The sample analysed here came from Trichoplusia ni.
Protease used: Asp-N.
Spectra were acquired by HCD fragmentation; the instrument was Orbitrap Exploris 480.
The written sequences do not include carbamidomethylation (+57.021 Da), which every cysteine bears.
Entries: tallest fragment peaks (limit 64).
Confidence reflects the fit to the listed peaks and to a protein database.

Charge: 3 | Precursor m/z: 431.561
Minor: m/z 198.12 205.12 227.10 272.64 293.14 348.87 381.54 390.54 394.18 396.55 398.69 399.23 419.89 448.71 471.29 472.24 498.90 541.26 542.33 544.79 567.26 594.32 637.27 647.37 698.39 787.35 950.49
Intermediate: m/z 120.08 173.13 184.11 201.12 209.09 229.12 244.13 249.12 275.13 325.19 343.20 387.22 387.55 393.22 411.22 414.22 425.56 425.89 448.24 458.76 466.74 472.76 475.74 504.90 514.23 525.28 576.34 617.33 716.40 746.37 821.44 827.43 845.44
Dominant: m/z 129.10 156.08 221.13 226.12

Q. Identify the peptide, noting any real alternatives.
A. {"DKVESSAKDKVS": 0.99}

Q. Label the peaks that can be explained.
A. 205.12 = y2 | 448.24 = y4 | 576.34 = y5 | 647.37 = y6 | 821.44 = y8 | 411.22 = y8 2+ | 950.49 = y9 | 475.74 = y9 2+ | 525.28 = y10 2+ | 393.22 = y11 3+ | 244.13 = b2 | 343.20 = b3 | 472.24 = b4 | 845.44 = b8 | 544.79 = b10 2+ | 594.32 = b11 2+ | 716.40 = y7-H2O | 466.74 = y9-H2O 2+ | 226.12 = b2-H2O | 227.10 = b2-NH3 | 325.19 = b3-H2O | 541.26 = b5-H2O | 827.43 = b8-H2O | 414.22 = b8-H2O 2+ | 425.56 = p-H2O 3+ | 425.89 = p-NH3 3+ | 471.29 = KDKV internal